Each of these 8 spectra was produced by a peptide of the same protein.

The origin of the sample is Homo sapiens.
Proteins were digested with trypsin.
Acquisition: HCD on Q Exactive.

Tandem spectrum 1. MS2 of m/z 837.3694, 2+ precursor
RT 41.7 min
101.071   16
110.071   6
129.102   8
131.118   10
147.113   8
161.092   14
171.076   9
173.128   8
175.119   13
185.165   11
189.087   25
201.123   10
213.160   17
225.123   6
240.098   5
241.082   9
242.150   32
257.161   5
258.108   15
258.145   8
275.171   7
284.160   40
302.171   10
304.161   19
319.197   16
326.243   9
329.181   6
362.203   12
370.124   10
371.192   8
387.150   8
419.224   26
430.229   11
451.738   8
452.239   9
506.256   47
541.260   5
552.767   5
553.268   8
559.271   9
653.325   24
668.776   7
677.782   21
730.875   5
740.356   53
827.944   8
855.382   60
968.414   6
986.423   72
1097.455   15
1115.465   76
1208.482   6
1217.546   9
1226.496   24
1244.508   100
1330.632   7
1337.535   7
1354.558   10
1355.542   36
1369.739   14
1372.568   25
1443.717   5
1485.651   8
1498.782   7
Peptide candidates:
  TSLQEEMDSFSGSQK (99%)
Ions assigned: [(101.071, "immonium Q"), (129.102, "y1-H2O+"), (147.113, "y1+"), (161.092, "a2+"), (171.076, "b2-H2O+"), (173.128, "internal-SL-CO"), (189.087, "b2+"), (201.123, "internal-SL"), (240.098, "internal-QE-H2O"), (242.150, "internal-LQ"), (257.161, "y2-H2O+"), (258.108, "internal-QE"), (258.145, "y2-NH3+"), (275.171, "y2+"), (284.160, "b3-H2O+"), (302.171, "b3+"), (329.181, "internal-SLQ"), (362.203, "y3+"), (371.192, "internal-LQE"), (387.150, "internal-QEE"), (419.224, "y4+"), (430.229, "b4+"), (506.256, "y5+"), (541.260, "b5-H2O+"), (559.271, "b5+"), (653.325, "y6+"), (677.782, "y12-H2O++"), (740.356, "y7+"), (855.382, "y8+"), (968.414, "y9-H2O+"), (986.423, "y9+"), (1097.455, "y10-H2O+"), (1115.465, "y10+"), (1226.496, "y11-H2O+"), (1244.508, "y11+"), (1354.558, "y12-H2O+"), (1355.542, "y12-NH3+"), (1372.568, "y12+"), (1485.651, "y13+")]

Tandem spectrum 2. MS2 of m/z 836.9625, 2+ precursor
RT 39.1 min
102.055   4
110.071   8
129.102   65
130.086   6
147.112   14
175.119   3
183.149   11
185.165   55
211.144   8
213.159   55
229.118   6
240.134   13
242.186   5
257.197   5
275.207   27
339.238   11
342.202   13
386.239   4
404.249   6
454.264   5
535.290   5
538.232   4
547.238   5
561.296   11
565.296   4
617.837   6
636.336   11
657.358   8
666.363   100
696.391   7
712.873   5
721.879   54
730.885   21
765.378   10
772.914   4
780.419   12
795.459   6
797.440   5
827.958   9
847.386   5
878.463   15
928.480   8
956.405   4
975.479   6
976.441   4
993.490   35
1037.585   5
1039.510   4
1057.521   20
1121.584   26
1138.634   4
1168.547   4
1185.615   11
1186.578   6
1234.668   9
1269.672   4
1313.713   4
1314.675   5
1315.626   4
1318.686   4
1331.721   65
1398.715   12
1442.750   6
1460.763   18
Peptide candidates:
  IVEPLKDIETMEKK (99%)
Ions assigned: [(102.055, "immonium E"), (129.102, "y1-H2O+"), (130.086, "y1-NH3+"), (147.112, "y1+"), (183.149, "internal-PL-CO"), (185.165, "a2+"), (211.144, "internal-PL"), (213.159, "b2+"), (229.118, "internal-VE"), (242.186, "internal-LK"), (257.197, "y2-H2O+"), (275.207, "y2+"), (339.238, "internal-PLK"), (342.202, "b3+"), (386.239, "y3-H2O+"), (404.249, "y3+"), (454.264, "internal-PLKD"), (535.290, "y4+"), (561.296, "y9++"), (617.837, "y10++"), (636.336, "y5+"), (657.358, "y11-H2O++"), (666.363, "y11++"), (696.391, "internal-PLKDIE"), (721.879, "y12-H2O++"), (730.885, "y12++"), (765.378, "y6+"), (780.419, "y13++"), (795.459, "b7+"), (827.958, "precursor-H2O++"), (878.463, "y7+"), (975.479, "y8-H2O+"), (993.490, "y8+"), (1037.585, "b9+"), (1121.584, "y9+"), (1138.634, "b10+"), (1234.668, "y10+"), (1269.672, "b11+"), (1313.713, "y11-H2O+"), (1331.721, "y11+"), (1398.715, "b12+"), (1442.750, "y12-H2O+"), (1460.763, "y12+")]

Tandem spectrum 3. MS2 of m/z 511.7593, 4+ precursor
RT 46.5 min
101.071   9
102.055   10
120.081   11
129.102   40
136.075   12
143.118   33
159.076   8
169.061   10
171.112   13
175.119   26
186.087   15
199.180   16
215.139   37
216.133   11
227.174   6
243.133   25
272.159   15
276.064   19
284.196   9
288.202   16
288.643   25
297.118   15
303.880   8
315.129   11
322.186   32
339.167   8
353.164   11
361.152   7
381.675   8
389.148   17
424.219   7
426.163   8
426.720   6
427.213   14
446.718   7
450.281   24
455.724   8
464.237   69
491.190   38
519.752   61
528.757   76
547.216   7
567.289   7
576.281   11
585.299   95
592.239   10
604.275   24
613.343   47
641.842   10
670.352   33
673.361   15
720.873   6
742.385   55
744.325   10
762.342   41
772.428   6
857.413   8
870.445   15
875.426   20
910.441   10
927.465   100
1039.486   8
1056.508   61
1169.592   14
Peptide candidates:
  SKC(cam)DITGLLEGQEYKFR (98%)
Ions assigned: [(101.071, "immonium Q"), (102.055, "immonium E"), (120.081, "immonium F"), (136.075, "immonium Y"), (143.118, "internal-GL-CO"), (159.076, "internal-TG"), (171.112, "internal-GL"), (175.119, "y1+"), (186.087, "internal-GQ"), (199.180, "internal-LL-CO"), (215.139, "internal-IT"), (216.133, "b2+"), (227.174, "internal-LL"), (243.133, "internal-LE"), (272.159, "internal-ITG"), (276.064, "internal-C(cam)D"), (284.196, "internal-GLL"), (297.118, "internal-EGQ-H2O"), (315.129, "internal-EGQ"), (322.186, "y2+"), (353.164, "b6++"), (381.675, "b7++"), (389.148, "internal-C(cam)DI"), (426.720, "y6-H2O++"), (427.213, "y6-NH3++"), (450.281, "y3+"), (455.724, "y7-NH3++"), (464.237, "y7++"), (491.190, "b4+"), (519.752, "y8-H2O++"), (528.757, "y8++"), (576.281, "a5+"), (585.299, "y9++"), (604.275, "b5+"), (613.343, "y4+"), (641.842, "y10++"), (670.352, "y11++"), (720.873, "y12++"), (742.385, "y5+"), (744.325, "b7-H2O+"), (762.342, "b7+"), (857.413, "b8-H2O+"), (870.445, "y6+"), (875.426, "b8+"), (910.441, "y7-NH3+"), (927.465, "y7+"), (1039.486, "y8-NH3+"), (1056.508, "y8+"), (1169.592, "y9+")]

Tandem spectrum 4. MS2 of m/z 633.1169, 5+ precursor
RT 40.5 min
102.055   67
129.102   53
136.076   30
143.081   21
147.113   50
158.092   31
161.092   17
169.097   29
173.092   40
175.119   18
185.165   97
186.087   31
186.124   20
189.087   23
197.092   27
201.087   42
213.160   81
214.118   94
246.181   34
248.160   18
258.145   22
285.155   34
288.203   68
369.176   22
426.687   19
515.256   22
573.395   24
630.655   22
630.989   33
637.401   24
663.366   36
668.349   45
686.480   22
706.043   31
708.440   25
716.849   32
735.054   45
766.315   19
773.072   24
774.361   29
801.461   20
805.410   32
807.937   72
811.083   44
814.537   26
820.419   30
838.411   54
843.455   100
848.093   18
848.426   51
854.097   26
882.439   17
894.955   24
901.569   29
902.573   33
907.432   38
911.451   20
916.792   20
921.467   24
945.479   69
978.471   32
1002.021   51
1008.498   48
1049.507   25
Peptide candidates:
  VNAESTENNSLLTIKDAC(cam)REDVGHYVVK (99%)
Ions assigned: [(102.055, "immonium E"), (129.102, "y1-H2O+"), (136.076, "immonium Y"), (147.113, "y1+"), (186.124, "a2+"), (197.092, "b2-NH3+"), (214.118, "b2+"), (246.181, "y2+"), (285.155, "b3+"), (630.655, "y16+++"), (630.989, "y16+++ isotope"), (668.349, "y17+++"), (706.043, "y18+++"), (716.849, "y12++"), (735.054, "y19+++"), (773.072, "y20+++"), (774.361, "y13++"), (801.461, "y7+"), (811.083, "y21+++"), (838.411, "y14++"), (854.097, "y22+++"), (894.955, "y15++"), (916.792, "y24+++"), (945.479, "y16++"), (1002.021, "y17++")]

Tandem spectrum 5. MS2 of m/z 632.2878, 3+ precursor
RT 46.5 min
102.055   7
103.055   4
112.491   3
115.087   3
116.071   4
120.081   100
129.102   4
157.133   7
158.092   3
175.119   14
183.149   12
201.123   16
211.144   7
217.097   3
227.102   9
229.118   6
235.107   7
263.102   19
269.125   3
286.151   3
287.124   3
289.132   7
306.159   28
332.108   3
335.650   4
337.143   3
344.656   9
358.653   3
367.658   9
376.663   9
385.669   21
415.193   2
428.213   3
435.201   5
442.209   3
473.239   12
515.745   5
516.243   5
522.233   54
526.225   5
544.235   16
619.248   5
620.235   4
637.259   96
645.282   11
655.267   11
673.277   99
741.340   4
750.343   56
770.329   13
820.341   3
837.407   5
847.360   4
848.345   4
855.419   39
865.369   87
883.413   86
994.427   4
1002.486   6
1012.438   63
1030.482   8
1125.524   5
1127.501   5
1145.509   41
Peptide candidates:
  EREEEPLFDIDSEMR (99%)
Ions assigned: [(102.055, "a1+"), (120.081, "immonium F"), (158.092, "y1-NH3+"), (175.119, "y1+"), (183.149, "internal-PL-CO"), (201.123, "internal-DI-CO"), (211.144, "internal-PL"), (227.102, "internal-EP"), (229.118, "internal-DI"), (235.107, "internal-FD-CO"), (263.102, "internal-FD"), (269.125, "b2-NH3+"), (286.151, "b2+"), (289.132, "y2-NH3+"), (306.159, "y2+"), (332.108, "internal-DSE"), (337.143, "b5++"), (376.663, "b6-H2O++"), (385.669, "b6++"), (415.193, "b3+"), (435.201, "y3+"), (442.209, "b7++"), (473.239, "internal-PLFD"), (515.745, "b8++"), (516.243, "a4+"), (522.233, "y4+"), (526.225, "b4-H2O+"), (544.235, "b4+"), (619.248, "y5-H2O+"), (620.235, "y5-NH3+"), (637.259, "y5+"), (645.282, "a5+"), (655.267, "b5-H2O+"), (673.277, "b5+"), (750.343, "y6+"), (770.329, "b6+"), (847.360, "y7-H2O+"), (848.345, "y7-NH3+"), (855.419, "a7+"), (865.369, "y7+"), (883.413, "b7+"), (994.427, "y8-H2O+"), (1002.486, "a8+"), (1012.438, "y8+"), (1030.482, "b8+"), (1125.524, "y9+"), (1127.501, "b9-H2O+"), (1145.509, "b9+")]

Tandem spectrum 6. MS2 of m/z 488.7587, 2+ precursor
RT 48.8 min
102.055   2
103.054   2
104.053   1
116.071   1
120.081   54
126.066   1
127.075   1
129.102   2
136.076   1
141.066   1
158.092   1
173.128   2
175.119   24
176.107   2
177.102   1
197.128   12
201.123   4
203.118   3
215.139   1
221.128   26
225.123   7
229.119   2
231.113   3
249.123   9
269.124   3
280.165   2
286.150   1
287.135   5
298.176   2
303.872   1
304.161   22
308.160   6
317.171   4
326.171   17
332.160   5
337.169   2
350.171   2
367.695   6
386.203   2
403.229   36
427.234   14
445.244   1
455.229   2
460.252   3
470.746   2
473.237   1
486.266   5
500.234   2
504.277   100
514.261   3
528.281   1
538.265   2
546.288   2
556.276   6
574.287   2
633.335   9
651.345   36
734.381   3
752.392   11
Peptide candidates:
  (pyro)-QLTFTVER (99%)
Ions assigned: [(102.055, "immonium E"), (120.081, "immonium F"), (158.092, "y1-NH3+"), (173.128, "internal-TV-CO"), (175.119, "y1+"), (197.128, "a2+"), (201.123, "internal-TV"), (215.139, "internal-LT"), (221.128, "internal-TF-CO"), (225.123, "b2+"), (229.119, "internal-VE"), (231.113, "internal-TF-H2O"), (249.123, "internal-TF"), (286.150, "y2-H2O+"), (287.135, "y2-NH3+"), (298.176, "a3+"), (304.161, "y2+"), (308.160, "b3-H2O+"), (317.171, "y5-H2O++"), (326.171, "b3+"), (332.160, "internal-TFT-H2O"), (350.171, "internal-TFT"), (367.695, "y6-H2O++"), (386.203, "y3-NH3+"), (403.229, "y3+"), (445.244, "a4+"), (455.229, "b4-H2O+"), (473.237, "b4+"), (486.266, "y4-H2O+"), (504.277, "y4+"), (546.288, "a5+"), (556.276, "b5-H2O+"), (574.287, "b5+"), (633.335, "y5-H2O+"), (651.345, "y5+"), (734.381, "y6-H2O+"), (752.392, "y6+")]

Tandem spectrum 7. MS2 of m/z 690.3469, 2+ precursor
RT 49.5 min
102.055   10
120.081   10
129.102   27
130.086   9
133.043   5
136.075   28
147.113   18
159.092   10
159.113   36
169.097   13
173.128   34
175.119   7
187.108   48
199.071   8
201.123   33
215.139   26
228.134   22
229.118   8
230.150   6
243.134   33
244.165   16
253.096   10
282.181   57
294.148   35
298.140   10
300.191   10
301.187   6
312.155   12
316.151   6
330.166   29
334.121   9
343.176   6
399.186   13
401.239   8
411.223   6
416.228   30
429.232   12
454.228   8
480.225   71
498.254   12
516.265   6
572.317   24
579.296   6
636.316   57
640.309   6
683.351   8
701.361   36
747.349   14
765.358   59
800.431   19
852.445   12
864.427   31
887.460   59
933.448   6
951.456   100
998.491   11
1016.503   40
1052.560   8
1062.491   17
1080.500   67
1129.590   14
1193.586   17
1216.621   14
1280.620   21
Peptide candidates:
  VSLESVEGVWM(ox)K (99%)
Ions assigned: [(102.055, "immonium E"), (129.102, "y1-H2O+"), (130.086, "y1-NH3+"), (147.113, "y1+"), (159.092, "immonium W"), (159.113, "a2+"), (169.097, "b2-H2O+"), (173.128, "internal-SL-CO"), (187.108, "b2+"), (201.123, "internal-SL"), (215.139, "internal-LE-CO"), (229.118, "internal-VE"), (230.150, "y2-CH4SO+"), (243.134, "internal-LE"), (282.181, "b3-H2O+"), (294.148, "y2+"), (298.140, "internal-ESV-H2O"), (300.191, "b3+"), (312.155, "internal-SLE-H2O"), (316.151, "internal-ESV"), (330.166, "internal-SLE"), (334.121, "internal-WM(ox)"), (343.176, "internal-GVW"), (401.239, "a4+"), (411.223, "b4-H2O+"), (416.228, "y3-CH4SO+"), (429.232, "b4+"), (480.225, "y3+"), (498.254, "b5-H2O+"), (516.265, "b5+"), (572.317, "y5-CH4SO+"), (579.296, "y4+"), (636.316, "y5+"), (701.361, "y6-CH4SO+"), (747.349, "y6-H2O+"), (765.358, "y6+"), (800.431, "y7-CH4SO+"), (864.427, "y7+"), (887.460, "y8-CH4SO+"), (933.448, "y8-H2O+"), (951.456, "y8+"), (1016.503, "y9-CH4SO+"), (1062.491, "y9-H2O+"), (1080.500, "y9+"), (1129.590, "y10-CH4SO+"), (1193.586, "y10+"), (1216.621, "y11-CH4SO+"), (1280.620, "y11+")]

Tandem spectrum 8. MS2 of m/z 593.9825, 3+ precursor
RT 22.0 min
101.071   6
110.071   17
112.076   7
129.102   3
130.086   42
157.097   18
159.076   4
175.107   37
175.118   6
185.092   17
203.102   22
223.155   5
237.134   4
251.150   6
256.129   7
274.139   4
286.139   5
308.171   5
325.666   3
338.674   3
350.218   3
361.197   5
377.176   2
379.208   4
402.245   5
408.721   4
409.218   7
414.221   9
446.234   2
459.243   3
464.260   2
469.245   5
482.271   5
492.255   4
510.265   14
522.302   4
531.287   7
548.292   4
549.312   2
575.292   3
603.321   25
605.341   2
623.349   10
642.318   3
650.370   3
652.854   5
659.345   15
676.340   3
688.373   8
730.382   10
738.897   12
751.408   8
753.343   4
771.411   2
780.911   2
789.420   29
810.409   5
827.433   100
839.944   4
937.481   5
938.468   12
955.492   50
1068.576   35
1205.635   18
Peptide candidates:
  TTTTAVHIQPAQEQVR (99%)
Ions assigned: [(101.071, "immonium Q"), (110.071, "immonium H"), (175.107, "a2+"), (175.118, "y1+"), (185.092, "b2-H2O+"), (203.102, "b2+"), (223.155, "internal-HI-CO"), (237.134, "internal-VH"), (251.150, "internal-HI"), (256.129, "internal-TTA-H2O"), (274.139, "internal-TTA"), (286.139, "b3-H2O+"), (308.171, "internal-AVH"), (350.218, "internal-VHI"), (379.208, "internal-HIQ"), (402.245, "y3+"), (409.218, "internal-TAVH"), (414.221, "y7++"), (469.245, "y8-H2O++"), (531.287, "y4+"), (603.321, "y10++"), (642.318, "y5-NH3+"), (652.854, "y11++"), (659.345, "y5+"), (688.373, "y12++"), (730.382, "y6+"), (738.897, "y13++"), (780.911, "y14-NH3++"), (789.420, "y14++"), (810.409, "y7-NH3+"), (827.433, "y7+"), (839.944, "y15++"), (937.481, "y8-H2O+"), (938.468, "y8-NH3+"), (955.492, "y8+"), (1068.576, "y9+"), (1205.635, "y10+")]

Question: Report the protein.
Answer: Titin (TTN, Q8WZ42).